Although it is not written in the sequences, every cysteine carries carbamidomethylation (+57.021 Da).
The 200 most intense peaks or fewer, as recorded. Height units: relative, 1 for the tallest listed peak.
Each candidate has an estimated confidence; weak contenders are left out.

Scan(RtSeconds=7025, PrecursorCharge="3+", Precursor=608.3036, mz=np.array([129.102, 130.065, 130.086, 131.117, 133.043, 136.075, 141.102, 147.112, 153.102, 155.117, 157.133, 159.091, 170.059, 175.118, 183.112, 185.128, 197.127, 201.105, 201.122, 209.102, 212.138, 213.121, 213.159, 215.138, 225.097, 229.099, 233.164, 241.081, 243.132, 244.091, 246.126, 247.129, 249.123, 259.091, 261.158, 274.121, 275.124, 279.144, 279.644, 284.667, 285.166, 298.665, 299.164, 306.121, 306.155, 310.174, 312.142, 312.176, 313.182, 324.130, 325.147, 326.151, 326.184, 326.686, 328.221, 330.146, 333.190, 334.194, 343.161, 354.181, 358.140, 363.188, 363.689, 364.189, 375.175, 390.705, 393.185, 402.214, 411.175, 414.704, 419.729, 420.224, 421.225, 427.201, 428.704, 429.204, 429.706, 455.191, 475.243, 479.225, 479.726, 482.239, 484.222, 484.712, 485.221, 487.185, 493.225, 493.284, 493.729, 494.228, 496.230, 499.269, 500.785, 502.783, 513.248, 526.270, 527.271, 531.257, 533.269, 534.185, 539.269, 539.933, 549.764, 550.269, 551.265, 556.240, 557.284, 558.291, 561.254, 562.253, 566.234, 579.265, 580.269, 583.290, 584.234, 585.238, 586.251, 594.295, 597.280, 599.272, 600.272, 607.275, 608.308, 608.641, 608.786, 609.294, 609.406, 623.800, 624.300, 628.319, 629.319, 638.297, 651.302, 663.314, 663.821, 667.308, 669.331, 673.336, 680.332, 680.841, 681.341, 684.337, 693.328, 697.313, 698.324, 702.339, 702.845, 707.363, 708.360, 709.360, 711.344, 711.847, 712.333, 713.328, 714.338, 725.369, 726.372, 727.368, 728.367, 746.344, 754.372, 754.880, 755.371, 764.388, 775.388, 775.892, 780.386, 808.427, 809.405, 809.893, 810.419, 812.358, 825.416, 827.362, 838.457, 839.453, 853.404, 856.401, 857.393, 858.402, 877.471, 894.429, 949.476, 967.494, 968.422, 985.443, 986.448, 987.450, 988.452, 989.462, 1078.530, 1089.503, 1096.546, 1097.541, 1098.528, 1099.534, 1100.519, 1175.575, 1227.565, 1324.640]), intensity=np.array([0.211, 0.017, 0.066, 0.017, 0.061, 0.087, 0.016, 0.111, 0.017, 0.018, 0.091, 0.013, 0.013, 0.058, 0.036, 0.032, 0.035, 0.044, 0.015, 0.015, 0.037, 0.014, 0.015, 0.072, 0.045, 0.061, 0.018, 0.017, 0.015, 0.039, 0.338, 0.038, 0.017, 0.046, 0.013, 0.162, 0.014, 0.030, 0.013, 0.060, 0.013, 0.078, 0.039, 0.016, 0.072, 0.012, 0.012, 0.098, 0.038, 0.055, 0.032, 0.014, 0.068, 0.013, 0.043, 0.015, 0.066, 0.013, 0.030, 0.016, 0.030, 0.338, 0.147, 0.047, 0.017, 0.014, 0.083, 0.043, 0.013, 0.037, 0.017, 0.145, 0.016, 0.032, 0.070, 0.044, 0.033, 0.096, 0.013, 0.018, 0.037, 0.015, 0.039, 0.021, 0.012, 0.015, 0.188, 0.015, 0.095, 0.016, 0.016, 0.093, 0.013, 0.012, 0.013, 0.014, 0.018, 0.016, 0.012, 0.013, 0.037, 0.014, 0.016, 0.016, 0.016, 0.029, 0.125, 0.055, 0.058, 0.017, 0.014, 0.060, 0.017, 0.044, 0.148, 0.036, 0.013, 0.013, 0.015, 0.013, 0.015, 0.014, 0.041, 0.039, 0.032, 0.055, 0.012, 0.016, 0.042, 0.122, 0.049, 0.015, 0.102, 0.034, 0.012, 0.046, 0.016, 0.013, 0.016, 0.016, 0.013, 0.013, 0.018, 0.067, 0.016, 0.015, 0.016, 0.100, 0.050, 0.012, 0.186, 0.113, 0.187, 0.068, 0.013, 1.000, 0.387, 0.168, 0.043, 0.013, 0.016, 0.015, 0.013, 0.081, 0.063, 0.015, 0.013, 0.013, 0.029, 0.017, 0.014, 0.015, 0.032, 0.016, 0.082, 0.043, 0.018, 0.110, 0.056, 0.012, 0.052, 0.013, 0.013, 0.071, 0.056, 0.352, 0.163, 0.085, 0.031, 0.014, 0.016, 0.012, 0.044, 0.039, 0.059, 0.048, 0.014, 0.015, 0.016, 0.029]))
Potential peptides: {"CLKPPMEELPAHSWK": 0.99}
Molecular formula: C82H127N21O22S2
Precursor error: -0.9 ppm
Matched intensity: 69%
Protein: Histone-lysine N-methyltransferase 2D (KMT2D, O14686)
Residues: 302-316
Species: Homo sapiens
Precursor neutral mass: 1821.889 Da
Fragment annotation: y_1 = 147.112, y_2 = 333.190, y_3 = 420.224, y_4 = 557.284, y_4++ = 279.144, y_5 = 628.319, y_6 = 725.369, y_6++ = 363.188, y_7 = 838.457, y_7++ = 419.729, y_8 = 967.494, y_9 = 1096.546, y_10 = 1227.565, y_11 = 1324.640, y_12++ = 711.344, y_13++ = 775.388, b_2 = 274.121, b_3 = 402.214, b_4 = 499.269, b_5++ = 298.665, b_7 = 856.401, b_7++ = 428.704, b_8 = 985.443, b_8++ = 493.225, b_9 = 1098.528, b_9++ = 549.764, b_12++ = 702.339, y_1-H2O = 129.102, y_1-NH3 = 130.086, y_4-H2O = 539.269, y_6-H2O = 707.363, y_6-H2O++ = 354.181, y_8-H2O = 949.476, y_8-H2O++ = 475.243, y_9-H2O = 1078.530, b_4-NH3 = 482.239, b_8-NH3 = 968.422, b_8-H2O++ = 484.222, b_8-NH3++ = 484.712, b_12-H2O++ = 693.328, a_1 = 133.043, a_2 = 246.126, PM-CO internal = 201.105, AH internal = 209.102, EL-CO internal = 215.138, HS internal = 225.097, PM internal = 229.099, EE-H2O internal = 241.081, EL internal = 243.132, EE internal = 259.091, PAH internal = 306.155, PPM internal = 326.151, PME internal = 358.140, PAHS internal = 393.185, HSW internal = 411.175, PPME internal = 455.191, PMEE internal = 487.185, PAHSW internal = 579.265, PPMEE internal = 584.234, imm. W = 159.091, a_2 13C = 247.129, b_2 13C = 275.124, y_4++ 13C = 279.644, b_5++ 13C = 299.164, y_2 13C = 334.194, y_6++ 13C = 363.689, y_6++ 13C2 = 364.189, y_3 13C = 421.225, b_7++ 13C = 429.204, b_7++ 13C2 = 429.706, b_8++ 13C = 493.729, b_8++ 13C2 = 494.228, b_9++ 13C = 550.269, y_4 13C = 558.291, PAHSW internal 13C = 580.269, PPMEE internal 13C = 585.238, y_5 13C = 629.319, b_12++ 13C = 702.845, y_6-H2O 13C = 708.360, y_6-H2O 13C2 = 709.360, y_12++ 13C = 711.847, y_6 13C = 726.372, y_13++ 13C = 775.892, y_7 13C = 839.453, b_8 13C = 986.448, b_8 13C2 = 987.450, b_8 13C3 = 988.452, y_9 13C = 1097.541, b_9 13C = 1099.534

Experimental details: The sample was prepared from Homo sapiens. Recorded for this sample: strain: K562; treatment: none (nuclear proteome); extract: nuclear extract, FASP digest; method: label-free, SAX fractionation; fraction: SAX pH 8. Fragmentation was carried out by HCD.